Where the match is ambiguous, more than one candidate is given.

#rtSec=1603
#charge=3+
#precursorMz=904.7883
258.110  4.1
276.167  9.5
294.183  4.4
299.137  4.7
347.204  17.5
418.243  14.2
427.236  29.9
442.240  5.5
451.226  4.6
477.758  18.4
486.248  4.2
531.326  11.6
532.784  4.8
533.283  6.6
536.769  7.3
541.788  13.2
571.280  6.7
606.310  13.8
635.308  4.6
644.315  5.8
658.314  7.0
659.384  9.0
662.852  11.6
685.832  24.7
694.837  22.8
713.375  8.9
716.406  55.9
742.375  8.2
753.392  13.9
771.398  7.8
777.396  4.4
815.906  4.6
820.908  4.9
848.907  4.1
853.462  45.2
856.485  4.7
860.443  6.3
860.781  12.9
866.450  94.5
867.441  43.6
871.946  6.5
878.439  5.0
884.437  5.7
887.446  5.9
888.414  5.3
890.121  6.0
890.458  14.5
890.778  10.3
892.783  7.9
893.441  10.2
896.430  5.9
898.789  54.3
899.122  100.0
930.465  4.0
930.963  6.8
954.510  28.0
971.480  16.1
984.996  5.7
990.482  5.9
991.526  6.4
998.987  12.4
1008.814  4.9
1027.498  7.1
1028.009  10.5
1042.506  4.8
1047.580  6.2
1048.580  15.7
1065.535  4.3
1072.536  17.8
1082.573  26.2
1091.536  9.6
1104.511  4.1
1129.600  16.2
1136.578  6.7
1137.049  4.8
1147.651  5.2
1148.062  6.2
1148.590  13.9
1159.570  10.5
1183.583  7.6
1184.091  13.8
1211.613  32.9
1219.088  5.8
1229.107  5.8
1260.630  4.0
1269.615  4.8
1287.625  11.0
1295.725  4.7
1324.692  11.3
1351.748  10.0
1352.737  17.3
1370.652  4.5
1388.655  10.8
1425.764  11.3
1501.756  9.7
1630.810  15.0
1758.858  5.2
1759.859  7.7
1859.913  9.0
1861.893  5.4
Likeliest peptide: DGLRSELEATSQTLEQTHGQLAATR (firm, 99%)
Modified residues: none | Theoretical neutral mass: 2711.3474 Da | Precursor mass error: -1.6 ppm | Bonds covered: 20 of 24 | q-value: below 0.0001 | From protein: Adventurous-gliding motility protein Z (aglZ, Q1D823) | Residues: 889-913 | Protein's organism: Myxococcus xanthus | Measured neutral mass: 2711.343 Da | Order not fixed by the main ion series: G2-R4, S5-E6, E8-A9
Fragment assignments: 899.122 parent-NH3+++ | 866.450 y_24+++ | 716.406 y_7+ | 898.789 parent-H2O+++ | 853.462 y_8+ | 1211.613 y_11+ | 427.236 y_8++ | 954.510 y_9+ | 1082.573 y_10+ | 685.832 b_13-H2O++ | 694.837 b_13++ | 477.758 y_9++ | 1072.536 b_10+ | 347.204 y_3+ | 971.480 b_9+ | 1630.810 b_15+ | 418.243 y_4+ | 753.392 b_7-H2O+ | 606.310 y_11++ | 1184.091 b_22++ iso1 | 541.788 y_10++ | 998.987 b_18++ | 662.852 y_12++ | 531.326 y_5+ | 1425.764 y_13+ | 1324.692 y_12+ | 1287.625 b_12+ | 1388.655 b_13+ | 1028.009 y_19++ | 1159.570 b_11+ | 1501.756 b_14+ | 1091.536 b_20++ | 276.167 y_2+ | 1859.913 b_17+ | 659.384 y_6+ | 713.375 y_13++ | 742.375 b_14-H2O++ | 771.398 b_7+ | 1759.859 b_16+ iso1 | 1183.583 b_22++ | 536.769 b_10++ | 1027.498 b_19++ | 658.314 b_6+ | 930.963 b_17++ iso1 | 571.280 b_11-H2O++ | 533.283 y_10-NH3++ | 1148.062 b_21++ | 990.482 b_18-NH3++ | 644.315 b_12++ | 1219.088 b_23++ | 442.240 b_4+ | 1758.858 b_16+ | 820.908 y_15++ | 1269.615 b_24++ | 532.784 y_10-H2O++ | 635.308 b_12-H2O++ | 815.906 b_15++ | 1370.652 b_13-H2O+ | 777.396 y_14++ | 1065.535 y_10-NH3+ | 486.248 b_9++ | 258.110 EQ internal | 930.465 b_17++ | 1260.630 b_24-H2O++

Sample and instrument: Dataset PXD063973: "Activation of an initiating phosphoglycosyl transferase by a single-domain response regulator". This sample is of Myxococcus xanthus DK 1622 origin. Conditions of this sample: strain: DK1622 background; material: cells. Proteins were subjected to digestion with trypsin. Fragment spectra were generated by HCD and measured on Orbitrap Exploris 480.